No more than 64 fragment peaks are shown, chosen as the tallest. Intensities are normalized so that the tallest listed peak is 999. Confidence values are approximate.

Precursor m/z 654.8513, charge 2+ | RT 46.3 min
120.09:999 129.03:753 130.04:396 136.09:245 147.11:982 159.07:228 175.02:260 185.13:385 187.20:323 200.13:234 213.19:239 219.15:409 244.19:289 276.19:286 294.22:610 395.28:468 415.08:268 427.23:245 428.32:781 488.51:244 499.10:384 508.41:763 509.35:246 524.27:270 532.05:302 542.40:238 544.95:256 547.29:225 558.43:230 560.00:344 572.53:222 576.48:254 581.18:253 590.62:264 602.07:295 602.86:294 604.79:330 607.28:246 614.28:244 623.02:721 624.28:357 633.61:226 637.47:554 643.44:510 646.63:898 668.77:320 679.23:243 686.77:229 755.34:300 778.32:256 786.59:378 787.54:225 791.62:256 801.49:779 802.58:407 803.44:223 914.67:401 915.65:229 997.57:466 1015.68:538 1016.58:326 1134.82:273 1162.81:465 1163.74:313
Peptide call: FVGRPEDLTFK, 0.99
Modifications: none; Explained intensity: 33%; Backbone bonds with an ion: 5 of 10; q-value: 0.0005; Protein match: Holocytochrome c-type synthase (TGME49_314042, A0A125YX38); Species: Toxoplasma gondii; Neutral mass: 1307.688 Da; Order taken from the database: F1-V2, G3-D7
Peaks accounted for: 147.11: y1 +K, 294.22: y2 +F, 395.28: y3 +T, 508.41: y4 +L, 532.05: y9²⁺, 801.49: b7, 914.67: b8 +L, 1015.68: b9 +T, 1162.81: b10 +F, 997.57: b9-H2O, 219.15: a2, 276.19: a3 or y2-H2O, 509.35: y4 isotope, 802.58: b7 isotope, 915.65: b8 isotope, 1016.58: b9 isotope, 1163.74: b10 isotope

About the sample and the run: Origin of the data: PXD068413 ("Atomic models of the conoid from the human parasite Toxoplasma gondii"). This sample is of Toxoplasma gondii origin. The peptides result from digestion with trypsin. Instrument of acquisition: Orbitrap Eclipse. The fragment scans are low resolution (about ±0.5 m/z).